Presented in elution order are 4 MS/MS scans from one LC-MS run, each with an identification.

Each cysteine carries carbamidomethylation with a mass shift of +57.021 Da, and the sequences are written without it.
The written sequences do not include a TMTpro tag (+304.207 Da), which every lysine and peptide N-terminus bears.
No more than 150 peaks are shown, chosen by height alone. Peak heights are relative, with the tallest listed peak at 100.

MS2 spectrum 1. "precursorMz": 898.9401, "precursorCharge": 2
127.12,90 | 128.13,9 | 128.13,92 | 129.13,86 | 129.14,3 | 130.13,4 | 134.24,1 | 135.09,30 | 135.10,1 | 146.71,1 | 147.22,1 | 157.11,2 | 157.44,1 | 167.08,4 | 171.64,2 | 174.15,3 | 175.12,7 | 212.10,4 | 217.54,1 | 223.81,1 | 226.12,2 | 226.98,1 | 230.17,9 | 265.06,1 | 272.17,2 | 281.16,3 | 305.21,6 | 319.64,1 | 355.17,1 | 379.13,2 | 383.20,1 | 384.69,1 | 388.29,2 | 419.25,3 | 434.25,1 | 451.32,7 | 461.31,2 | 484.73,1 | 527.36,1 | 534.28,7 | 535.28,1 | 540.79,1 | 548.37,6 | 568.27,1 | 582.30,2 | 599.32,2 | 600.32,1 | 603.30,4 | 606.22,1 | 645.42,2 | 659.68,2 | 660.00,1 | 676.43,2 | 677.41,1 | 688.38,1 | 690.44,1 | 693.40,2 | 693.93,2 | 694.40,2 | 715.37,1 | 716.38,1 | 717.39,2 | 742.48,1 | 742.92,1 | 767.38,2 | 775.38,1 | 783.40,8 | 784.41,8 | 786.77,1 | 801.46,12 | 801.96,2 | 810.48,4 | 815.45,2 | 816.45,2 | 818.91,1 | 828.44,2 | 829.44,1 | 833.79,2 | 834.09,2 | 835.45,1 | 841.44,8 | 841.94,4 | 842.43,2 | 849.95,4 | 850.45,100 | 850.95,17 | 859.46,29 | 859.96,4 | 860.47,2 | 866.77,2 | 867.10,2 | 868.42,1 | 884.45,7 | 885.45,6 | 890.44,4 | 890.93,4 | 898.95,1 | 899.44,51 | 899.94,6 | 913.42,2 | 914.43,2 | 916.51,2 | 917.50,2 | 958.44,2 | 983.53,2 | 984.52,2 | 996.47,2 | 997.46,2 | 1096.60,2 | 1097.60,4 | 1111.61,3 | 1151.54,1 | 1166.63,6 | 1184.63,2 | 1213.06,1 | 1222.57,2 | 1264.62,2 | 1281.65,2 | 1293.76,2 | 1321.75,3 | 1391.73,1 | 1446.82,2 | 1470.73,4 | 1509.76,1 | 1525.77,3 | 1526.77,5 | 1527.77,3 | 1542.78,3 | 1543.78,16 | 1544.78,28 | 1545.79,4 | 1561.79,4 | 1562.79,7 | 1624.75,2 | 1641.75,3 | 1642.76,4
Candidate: NDS(ph)LVTPSPQQAR
Conf.: 90%
Other contenders: none found
Chemical formula: C66[13C]7H123N20[15N]2O28P
Interpreted peaks: reporter ion (128.13), reporter ion (127.12), reporter ion (129.13), reporter ion (128.13), y7 iso1 (784.41), y7 (783.40), y1 (175.12), b2 (534.28), y8 (884.45), y8 iso1 (885.45), whole tag (305.21), prec-NH3^2+ (890.44), reporter ion (130.13), prec-H3PO4^2+ (849.95), b3-H3PO4 (603.30), b1 (419.25), reporter ion (129.14), b5-H3PO4 (815.45), y9 (983.53), y10 (1096.60), b6-H3PO4 (916.51), y1-H2O (157.11), y5-NH3 (582.30), b6-H2O (996.47), y5 (599.32), b5-H3PO4 iso1 (816.45), y9 iso1 (984.52), b6-H2O iso1 (997.46), b5 (913.42), y5 iso1 (600.32), b4-H3PO4 (716.38), b2 iso1 (535.28), y7-H2O^2+ (383.20)

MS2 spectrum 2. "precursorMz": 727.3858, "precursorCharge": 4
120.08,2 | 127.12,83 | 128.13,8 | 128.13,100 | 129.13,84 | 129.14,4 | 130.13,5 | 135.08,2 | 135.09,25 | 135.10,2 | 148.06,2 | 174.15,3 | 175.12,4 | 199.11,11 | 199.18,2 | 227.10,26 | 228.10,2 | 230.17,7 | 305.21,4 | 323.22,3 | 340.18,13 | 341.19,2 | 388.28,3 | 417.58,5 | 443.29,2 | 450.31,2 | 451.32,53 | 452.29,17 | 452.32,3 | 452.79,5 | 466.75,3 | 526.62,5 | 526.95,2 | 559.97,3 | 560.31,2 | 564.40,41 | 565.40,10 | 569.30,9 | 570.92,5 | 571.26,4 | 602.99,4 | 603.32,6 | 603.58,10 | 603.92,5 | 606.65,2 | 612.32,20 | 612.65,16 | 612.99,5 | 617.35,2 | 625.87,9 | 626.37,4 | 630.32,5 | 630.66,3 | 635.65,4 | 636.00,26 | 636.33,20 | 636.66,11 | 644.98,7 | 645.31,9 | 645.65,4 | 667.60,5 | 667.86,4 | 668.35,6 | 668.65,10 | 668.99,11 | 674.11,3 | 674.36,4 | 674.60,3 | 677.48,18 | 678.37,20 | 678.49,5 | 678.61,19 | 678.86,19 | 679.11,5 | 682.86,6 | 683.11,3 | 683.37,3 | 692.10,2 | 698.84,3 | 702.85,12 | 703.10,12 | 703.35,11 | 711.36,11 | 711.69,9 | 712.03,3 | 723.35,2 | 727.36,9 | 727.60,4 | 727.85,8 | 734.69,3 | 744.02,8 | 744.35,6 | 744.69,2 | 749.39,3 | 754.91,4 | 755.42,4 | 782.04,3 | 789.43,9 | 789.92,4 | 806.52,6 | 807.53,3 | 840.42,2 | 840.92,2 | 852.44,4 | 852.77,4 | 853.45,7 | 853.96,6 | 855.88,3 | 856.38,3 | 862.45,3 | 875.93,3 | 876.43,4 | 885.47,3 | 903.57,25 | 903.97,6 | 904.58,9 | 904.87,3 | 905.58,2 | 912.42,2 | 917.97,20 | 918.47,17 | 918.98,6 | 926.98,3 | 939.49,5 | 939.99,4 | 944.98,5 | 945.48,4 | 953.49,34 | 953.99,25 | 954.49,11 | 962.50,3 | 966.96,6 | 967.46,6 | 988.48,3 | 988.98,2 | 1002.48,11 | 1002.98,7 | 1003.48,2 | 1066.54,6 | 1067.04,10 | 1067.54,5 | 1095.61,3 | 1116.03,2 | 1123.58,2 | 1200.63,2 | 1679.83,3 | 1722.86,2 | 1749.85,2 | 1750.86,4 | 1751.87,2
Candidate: RKNQDEES(ph)QEAPELLK
Conf.: 99%
Other contenders: none found
Chemical formula: C103[13C]21H208N27[15N]6O43P
Interpreted peaks: reporter ion (128.13), reporter ion (129.13), reporter ion (127.12), y1 (451.32), y2 (564.40), b11-H3PO4^2+ (953.49), int. PE (227.10), y5 (903.57), b11-H3PO4^2+ iso1 (953.99), b10-H3PO4^2+ (917.97), y3 (677.48), b10-H3PO4^2+ iso1 (918.47), y5^2+ (452.29), int. PEL (340.18), b11-H3PO4^2+ iso2 (954.49), b11^3+ iso1 (668.99), int. PE-CO (199.11), b11^2+ (1002.48), b11^3+ (668.65), b13-H3PO4^2+ iso1 (1067.04), y2 iso1 (565.40), y5 iso1 (904.58), b5^2+ (625.87), b8-H3PO4^2+ (789.43), b10^3+ iso1 (645.31), b13^3+ (744.02), reporter ion (128.13), b9-H3PO4^2+ (853.45), b10^3+ (644.98), b11^2+ iso1 (1002.98), b10-H3PO4^2+ iso2 (918.98), b13^3+ iso1 (744.35), b10^2+ iso1 (967.46), b13-H3PO4^2+ (1066.54), y4 (806.52), b9-H3PO4^2+ iso1 (853.96), b10^2+ (966.96), b5^3+ (417.58), reporter ion (130.13), y3 iso1 (678.49), b13-H3PO4^2+ iso2 (1067.54), b7^2+ (754.91), b10^3+ iso2 (645.65), b7^2+ iso1 (755.42), reporter ion (129.14), b5^2+ iso1 (626.37), whole tag (305.21), b8-H3PO4^2+ iso1 (789.92), y4 iso1 (807.53), y1 iso1 (452.32), int. PEL iso1 (341.19), b11^2+ iso2 (1003.48), int. PE iso1 (228.10), b5-NH3^2+ (617.35), b13^3+ iso2 (744.69), y5-H2O^2+ (443.29), y5 iso2 (905.58)

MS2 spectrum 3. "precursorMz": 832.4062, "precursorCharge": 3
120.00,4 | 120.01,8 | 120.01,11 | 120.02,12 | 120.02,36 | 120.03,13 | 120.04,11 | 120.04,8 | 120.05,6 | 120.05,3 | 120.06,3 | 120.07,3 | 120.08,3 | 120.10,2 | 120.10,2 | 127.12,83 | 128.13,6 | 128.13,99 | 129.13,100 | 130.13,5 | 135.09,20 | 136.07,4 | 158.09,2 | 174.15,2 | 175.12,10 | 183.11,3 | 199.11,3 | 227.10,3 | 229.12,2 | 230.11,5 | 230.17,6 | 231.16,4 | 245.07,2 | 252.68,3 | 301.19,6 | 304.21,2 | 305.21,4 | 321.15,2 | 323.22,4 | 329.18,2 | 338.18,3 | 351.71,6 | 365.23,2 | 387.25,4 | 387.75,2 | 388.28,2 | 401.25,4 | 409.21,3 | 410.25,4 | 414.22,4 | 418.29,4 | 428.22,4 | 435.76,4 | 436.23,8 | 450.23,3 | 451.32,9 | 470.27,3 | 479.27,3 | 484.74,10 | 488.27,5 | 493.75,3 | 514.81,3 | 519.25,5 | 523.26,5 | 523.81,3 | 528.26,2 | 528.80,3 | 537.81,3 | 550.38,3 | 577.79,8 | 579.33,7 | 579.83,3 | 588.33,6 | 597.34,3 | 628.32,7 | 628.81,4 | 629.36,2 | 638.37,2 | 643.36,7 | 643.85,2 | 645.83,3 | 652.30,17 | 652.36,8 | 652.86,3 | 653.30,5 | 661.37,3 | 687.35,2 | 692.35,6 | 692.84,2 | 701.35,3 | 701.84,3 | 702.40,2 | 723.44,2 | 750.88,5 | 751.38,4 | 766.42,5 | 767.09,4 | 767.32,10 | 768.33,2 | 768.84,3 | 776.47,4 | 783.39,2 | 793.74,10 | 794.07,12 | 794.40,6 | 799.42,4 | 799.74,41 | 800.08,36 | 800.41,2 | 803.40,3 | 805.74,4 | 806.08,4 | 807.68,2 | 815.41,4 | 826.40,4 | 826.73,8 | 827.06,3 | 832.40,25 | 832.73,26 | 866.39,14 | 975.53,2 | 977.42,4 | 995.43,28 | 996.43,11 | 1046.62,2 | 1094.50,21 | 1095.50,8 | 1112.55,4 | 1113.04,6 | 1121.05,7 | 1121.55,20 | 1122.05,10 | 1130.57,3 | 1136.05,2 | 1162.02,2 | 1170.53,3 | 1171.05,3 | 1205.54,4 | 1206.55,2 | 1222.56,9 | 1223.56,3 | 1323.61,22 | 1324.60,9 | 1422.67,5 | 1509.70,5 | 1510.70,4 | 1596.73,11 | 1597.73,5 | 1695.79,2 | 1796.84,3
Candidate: RAS(ph)TVSSVTQVEVDENAYR
Conf.: 95%
Other contenders: none found
Chemical formula: C95[13C]7H169N28[15N]2O40P
Interpreted peaks: reporter ion (129.13), reporter ion (128.13), reporter ion (127.12), prec-H3PO4^3+ (799.74), prec-H3PO4^3+ iso1 (800.08), y8 (995.43), prec^3+ iso1 (832.73), prec^3+ (832.40), y11 (1323.61), y9 (1094.50), y5 (652.30), y7 (866.39), y14 (1596.73), y8 iso1 (996.43), y6 (767.32), y1 (175.12), b6-H2O^2+ (484.74), y11 iso1 (1324.60), y10 (1222.56), y9 iso1 (1095.50), b10-H3PO4^2+ (652.36), b8-H2O^2+ (577.79), prec-NH3^3+ (826.73), b9-H2O^2+ (628.32), b3-H3PO4^2+ (301.19), b4-H3PO4^2+ (351.71), b9-H3PO4^2+ (588.33), reporter ion (128.13), b10-H2O^2+ (692.35), int. TQ (230.11), y14 iso1 (1597.73), b11^2+ (750.88), y13 (1509.70), b12-H3PO4^2+ (766.42), y12 (1422.67), y4 (523.26), y5 iso1 (653.30), b7-H3PO4^2+ (488.27), reporter ion (130.13), y10-NH3 (1205.54), prec-H2O^3+ (826.40), whole tag (305.21), y13 iso1 (1510.70), b5-H3PO4^2+ (401.25), imm Y (136.07), b1^2+ (231.16), b11^2+ iso1 (751.38), b12^2+ (815.41), y8-H2O (977.42), b9-H2O^2+ iso1 (628.81), b5^2+ (450.23), b8-H3PO4^2+ (537.81), y10 iso1 (1223.56), b10^2+ (701.35), b10-H3PO4^2+ iso1 (652.86), y3 (409.21), y16 (1796.84), y2 (338.18), b6^2+ (493.75), int. VTQ (329.18), b10-H2O^2+ iso1 (692.84), b7-H2O^2+ (528.26), y2-NH3 (321.15), y15 (1695.79), y1-NH3 (158.09), int. VE (229.12), int. DE (245.07), prec-H3PO4^3+ iso2 (800.41), y10-NH3 iso1 (1206.55), y6 iso1 (768.33)

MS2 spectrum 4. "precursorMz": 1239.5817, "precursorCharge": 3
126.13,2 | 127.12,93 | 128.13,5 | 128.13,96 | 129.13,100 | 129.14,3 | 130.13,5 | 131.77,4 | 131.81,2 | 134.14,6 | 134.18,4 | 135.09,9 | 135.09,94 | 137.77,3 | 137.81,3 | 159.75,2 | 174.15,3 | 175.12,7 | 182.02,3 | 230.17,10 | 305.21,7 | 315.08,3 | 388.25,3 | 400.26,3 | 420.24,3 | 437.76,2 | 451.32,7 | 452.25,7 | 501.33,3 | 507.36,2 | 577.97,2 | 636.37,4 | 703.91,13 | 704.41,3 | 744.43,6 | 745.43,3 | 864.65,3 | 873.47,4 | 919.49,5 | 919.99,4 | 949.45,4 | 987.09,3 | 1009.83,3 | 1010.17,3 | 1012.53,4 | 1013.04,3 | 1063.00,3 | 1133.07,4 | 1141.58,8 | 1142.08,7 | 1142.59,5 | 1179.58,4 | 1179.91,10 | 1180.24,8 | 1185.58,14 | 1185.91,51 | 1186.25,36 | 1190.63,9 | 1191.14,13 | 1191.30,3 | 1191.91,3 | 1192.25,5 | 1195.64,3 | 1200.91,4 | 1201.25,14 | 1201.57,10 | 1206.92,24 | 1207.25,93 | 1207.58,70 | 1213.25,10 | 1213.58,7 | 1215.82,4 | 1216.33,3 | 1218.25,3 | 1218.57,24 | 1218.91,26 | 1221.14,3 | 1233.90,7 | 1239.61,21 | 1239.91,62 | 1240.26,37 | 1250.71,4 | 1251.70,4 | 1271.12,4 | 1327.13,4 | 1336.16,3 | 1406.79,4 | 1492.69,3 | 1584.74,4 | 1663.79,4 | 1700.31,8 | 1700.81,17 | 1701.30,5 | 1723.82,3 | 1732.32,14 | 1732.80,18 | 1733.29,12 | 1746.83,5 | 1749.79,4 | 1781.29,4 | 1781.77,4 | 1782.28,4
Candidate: M(ox)LAES(ph)DESGDEESVSQTDKTELQNTLR
Conf.: 85%
Other contenders: none found
Chemical formula: C136[13C]14H249N36[15N]4O64PS
Interpreted peaks: reporter ion (129.13), reporter ion (128.13), reporter ion (127.12), prec-H3PO4^3+ iso1 (1207.25), prec-H3PO4^3+ iso2 (1207.58), prec-H3PO4^3+ (1206.92), y9^2+ (703.91), y17^2+ (1141.58), prec-NH3^3+ (1233.90), y1 (175.12), whole tag (305.21), b1 (452.25), y17^2+ iso1 (1142.08), y6 (744.43), reporter ion (128.13), y17^2+ iso2 (1142.59), reporter ion (130.13), y13^2+ (919.49), y20^2+ (1271.12), y13^2+ iso1 (919.99), y7 (873.47), b6-H3PO4 (949.45), y21-NH3^2+ (1327.13), b3 (636.37), y17-NH3^2+ (1133.07), y15^2+ (1012.53), prec-CH4SO^3+ (1218.25), reporter ion (129.14), y6 iso1 (745.43), b2-CH4SO (501.33), y9^2+ iso1 (704.41), reporter ion (126.13)

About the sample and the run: The study's record names Homo sapiens and Bos taurus. Sample details: strain: Expi293; material: cell line tryptic peptides; treatment: pooled quench conditions; extract: phosphopeptide enriched (Zr IMAC); pooled channels: Tris, hydroxylamine, methylamine quench. Protein cleavage by trypsin. For these measurements the instrument was Orbitrap Ascend and fragmentation was done by HCD.